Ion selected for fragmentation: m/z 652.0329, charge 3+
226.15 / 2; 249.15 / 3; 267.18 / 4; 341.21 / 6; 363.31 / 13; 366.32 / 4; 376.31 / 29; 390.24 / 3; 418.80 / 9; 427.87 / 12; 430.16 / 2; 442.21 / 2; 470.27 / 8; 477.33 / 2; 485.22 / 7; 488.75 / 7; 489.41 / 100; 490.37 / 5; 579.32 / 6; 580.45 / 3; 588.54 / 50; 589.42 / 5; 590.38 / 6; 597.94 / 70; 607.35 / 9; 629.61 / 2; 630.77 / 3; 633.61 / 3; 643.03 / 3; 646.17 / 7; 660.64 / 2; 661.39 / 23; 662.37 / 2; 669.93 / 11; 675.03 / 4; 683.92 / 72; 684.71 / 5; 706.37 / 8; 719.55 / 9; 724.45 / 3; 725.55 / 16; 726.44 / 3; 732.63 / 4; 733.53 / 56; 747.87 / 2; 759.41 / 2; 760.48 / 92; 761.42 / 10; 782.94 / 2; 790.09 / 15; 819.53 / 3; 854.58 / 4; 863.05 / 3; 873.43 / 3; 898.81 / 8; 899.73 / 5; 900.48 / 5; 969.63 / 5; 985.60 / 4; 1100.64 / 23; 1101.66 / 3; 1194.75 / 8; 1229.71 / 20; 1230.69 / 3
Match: [+229.1629]-C[+57.0215]SLAVPQDEHVIK[+229.1629] (0.99)
Elemental formula: C80[13C]8H146N20[15N]2O25S | Matched intensity: 80% | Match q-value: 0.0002 | Organism: Homo sapiens | Observed mass: 1953.077 Da | Stretches of unproven order: P6-Q7
Peak assignments:
  363.31 y(4)(2+)
  376.31 y(1)
  390.24 b(1)
  427.87 y(5)(2+)
  477.33 b(2)
  489.41 y(2)
  490.37 y(2) M+1
  588.54 y(3)
  589.42 y(3) M+1
  590.38 b(3)
  597.94 y(8)(2+)
  661.39 b(4)
  662.37 b(4) M+1
  683.92 b(10)(2+)
  724.45 b(11)-H2O(2+)
  725.55 y(4)
  726.44 y(4) M+1
  733.53 b(11)(2+)
  760.48 b(5)
  761.42 b(5) M+1
  782.94 y(12)(2+)
  790.09 b(12)(2+)
  854.58 y(5)
  969.63 y(6)
  985.60 b(7)
  1100.64 b(8)
  1101.66 b(8) M+1
  1194.75 y(8)
  1229.71 b(9)
  1230.69 b(9) M+1

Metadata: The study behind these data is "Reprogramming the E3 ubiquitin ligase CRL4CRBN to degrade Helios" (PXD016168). Species sampled: Homo sapiens. Sample conditions: run type: fraction series; strain: Jurkat; material: cells; health: T-cell acute lymphoblastic leukemia cell line; time: 4 hours; tmt channels: vehicle (DMSO) x3, ALV1 1 µM, ALV2 1 µM; fraction: 16. Digestion: trypsin. For these measurements the instrument was Orbitrap Fusion Lumos and fragmentation was done by CID. Fragment tolerance: 0.5 m/z.